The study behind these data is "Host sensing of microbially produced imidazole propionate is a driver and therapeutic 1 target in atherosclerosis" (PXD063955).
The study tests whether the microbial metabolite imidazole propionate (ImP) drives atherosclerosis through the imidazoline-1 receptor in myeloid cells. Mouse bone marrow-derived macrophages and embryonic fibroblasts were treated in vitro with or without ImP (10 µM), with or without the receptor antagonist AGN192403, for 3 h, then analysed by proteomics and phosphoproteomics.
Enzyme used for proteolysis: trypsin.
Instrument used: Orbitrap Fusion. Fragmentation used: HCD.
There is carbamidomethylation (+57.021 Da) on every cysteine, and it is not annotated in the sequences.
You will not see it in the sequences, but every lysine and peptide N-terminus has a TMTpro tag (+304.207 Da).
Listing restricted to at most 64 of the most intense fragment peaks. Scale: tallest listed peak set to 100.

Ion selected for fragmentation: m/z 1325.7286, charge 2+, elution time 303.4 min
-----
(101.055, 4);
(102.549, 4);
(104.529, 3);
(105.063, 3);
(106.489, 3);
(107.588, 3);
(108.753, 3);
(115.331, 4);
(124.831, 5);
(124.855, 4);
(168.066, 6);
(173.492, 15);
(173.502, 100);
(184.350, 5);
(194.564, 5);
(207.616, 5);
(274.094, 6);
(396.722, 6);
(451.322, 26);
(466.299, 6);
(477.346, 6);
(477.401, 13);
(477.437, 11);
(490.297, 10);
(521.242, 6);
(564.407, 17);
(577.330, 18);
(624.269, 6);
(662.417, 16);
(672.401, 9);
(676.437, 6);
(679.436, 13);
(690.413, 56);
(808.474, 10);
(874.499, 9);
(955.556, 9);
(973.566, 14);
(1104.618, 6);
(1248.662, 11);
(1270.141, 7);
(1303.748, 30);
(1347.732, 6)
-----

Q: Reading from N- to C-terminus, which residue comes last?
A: Lysine, written K.

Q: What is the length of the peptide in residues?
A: 20 amino acid residues.

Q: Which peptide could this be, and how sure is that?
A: GQSLPSVMGSVPEGVLEDIK
Confidence in the match: 90%

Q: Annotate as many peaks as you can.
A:
b4: 690.413
y9: 1303.748
y1: 451.322
b3: 577.330
y2: 564.407
a4: 662.417
b7: 973.566
y3: 679.436
b10: 1248.662
b2: 490.297
y4: 808.474
b7-H2O: 955.556
b6: 874.499
b4-H2O: 672.401
b8: 1104.618
b11: 1347.732